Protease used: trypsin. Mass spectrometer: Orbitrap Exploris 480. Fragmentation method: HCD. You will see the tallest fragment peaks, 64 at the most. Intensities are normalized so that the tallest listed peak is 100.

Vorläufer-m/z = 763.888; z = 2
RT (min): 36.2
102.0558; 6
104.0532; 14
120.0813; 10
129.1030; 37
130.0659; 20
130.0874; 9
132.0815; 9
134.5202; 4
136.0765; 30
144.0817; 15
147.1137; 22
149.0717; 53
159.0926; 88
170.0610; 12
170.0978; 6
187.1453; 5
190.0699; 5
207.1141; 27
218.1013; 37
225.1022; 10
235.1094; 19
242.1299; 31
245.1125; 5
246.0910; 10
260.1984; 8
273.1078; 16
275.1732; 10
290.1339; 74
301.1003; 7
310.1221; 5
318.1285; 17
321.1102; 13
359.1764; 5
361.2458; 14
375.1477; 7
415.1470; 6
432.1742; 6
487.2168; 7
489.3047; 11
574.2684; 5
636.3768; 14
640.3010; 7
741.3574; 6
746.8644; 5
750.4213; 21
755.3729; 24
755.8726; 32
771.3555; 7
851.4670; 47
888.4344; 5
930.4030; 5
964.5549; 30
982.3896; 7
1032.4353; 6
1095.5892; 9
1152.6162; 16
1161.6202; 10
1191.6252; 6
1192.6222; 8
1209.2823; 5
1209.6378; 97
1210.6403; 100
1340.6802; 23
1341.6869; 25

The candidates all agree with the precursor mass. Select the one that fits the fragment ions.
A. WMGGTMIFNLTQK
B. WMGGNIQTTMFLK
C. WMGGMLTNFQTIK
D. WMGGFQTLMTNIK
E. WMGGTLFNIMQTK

Option C, WMGGMLTNFQTIK.

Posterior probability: 90%
Ions assigned: 104.0532 (immonium M); 120.0813 (immonium F); 129.1030 (y1-H2O); 130.0874 (y1-NH3); 147.1137 (y1); 159.0926 (immonium W); 246.0910 (internal-MGG); 260.1984 (y2); 290.1339 (a2); 318.1285 (b2); 359.1764 (internal-GGML); 361.2458 (y3); 375.1477 (b3); 432.1742 (b4); 489.3047 (y4); 636.3768 (y5); 750.4213 (y6); 755.3729 (prec-NH3²⁺); 755.8726 (prec-NH3²⁺+i); 851.4670 (y7); 964.5549 (y8); 1095.5892 (y9); 1152.6162 (y10); 1191.6252 (y11-H2O); 1192.6222 (y11-NH3); 1209.6378 (y11); 1210.6403 (y11+i); 1340.6802 (y12); 1341.6869 (y12+i)